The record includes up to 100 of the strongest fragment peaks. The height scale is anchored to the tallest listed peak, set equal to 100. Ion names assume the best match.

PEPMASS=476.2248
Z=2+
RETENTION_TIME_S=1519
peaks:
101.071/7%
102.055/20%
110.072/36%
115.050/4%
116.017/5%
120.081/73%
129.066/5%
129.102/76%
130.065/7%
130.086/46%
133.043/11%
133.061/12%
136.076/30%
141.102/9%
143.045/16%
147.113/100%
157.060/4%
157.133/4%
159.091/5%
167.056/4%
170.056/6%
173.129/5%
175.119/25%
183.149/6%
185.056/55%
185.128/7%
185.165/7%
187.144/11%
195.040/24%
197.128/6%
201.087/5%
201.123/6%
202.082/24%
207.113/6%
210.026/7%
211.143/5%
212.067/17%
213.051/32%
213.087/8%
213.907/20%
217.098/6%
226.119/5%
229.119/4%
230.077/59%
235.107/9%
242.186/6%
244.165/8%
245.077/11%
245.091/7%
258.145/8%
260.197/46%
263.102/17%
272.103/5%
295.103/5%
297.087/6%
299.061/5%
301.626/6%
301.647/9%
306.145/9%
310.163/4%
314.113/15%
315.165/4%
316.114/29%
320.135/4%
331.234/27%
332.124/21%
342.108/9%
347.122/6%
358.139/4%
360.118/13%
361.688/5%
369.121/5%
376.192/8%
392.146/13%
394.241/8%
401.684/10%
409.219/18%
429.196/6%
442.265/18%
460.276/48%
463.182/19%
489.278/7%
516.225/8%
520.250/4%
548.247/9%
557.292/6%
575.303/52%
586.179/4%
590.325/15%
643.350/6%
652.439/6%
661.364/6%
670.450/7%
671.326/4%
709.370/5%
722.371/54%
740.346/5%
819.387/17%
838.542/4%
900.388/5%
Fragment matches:
| m/z | ion |
|---|---|
| 147.113 | y1 |
| 129.102 | y1-H2O |
| 120.081 | Imm-F |
| 230.077 | b2 |
| 722.371 | y6 |
| 575.303 | y5 |
| 460.276 | y4 |
| 260.197 | y2 |
| 130.086 | y1-NH3 |
| 213.051 | b2-NH3 |
| 316.114 | internal-DEA |
| 331.234 | y3 |
| 202.082 | a2 |
| 102.055 | Imm-E |
| 463.182 | internal-FDEA |
| 442.265 | y4-H2O |
| 212.067 | b2-H2O |
| 819.387 | y7-NH3 |
| 263.102 | internal-FD |
| 392.146 | internal-FDE |
| 360.118 | b3-NH3 |
| 245.077 | internal-DE |
| 235.107 | internal-FD-CO |
| 185.128 | internal-AL |
| 242.186 | y2-H2O |
| 429.196 | internal-DEAL |
| 557.292 | y5-H2O |
| 201.087 | internal-EA |
| 361.688 | y6++ |
| 157.133 | internal-AL-CO |
Peptide matches:
  DNFDEALK | 0.99
Mass error: +0.5 ppm | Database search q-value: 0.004

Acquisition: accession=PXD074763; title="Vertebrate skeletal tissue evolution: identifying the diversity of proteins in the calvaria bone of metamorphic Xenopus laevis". The biological material was derived from Xenopus laevis. Recorded for this sample: material: calvaria bone (frontoparietal); time: stage NF60 (metamorphic tadpole). The peptides result from digestion with trypsin. Spectra were recorded on Q Exactive HF-X using HCD fragmentation.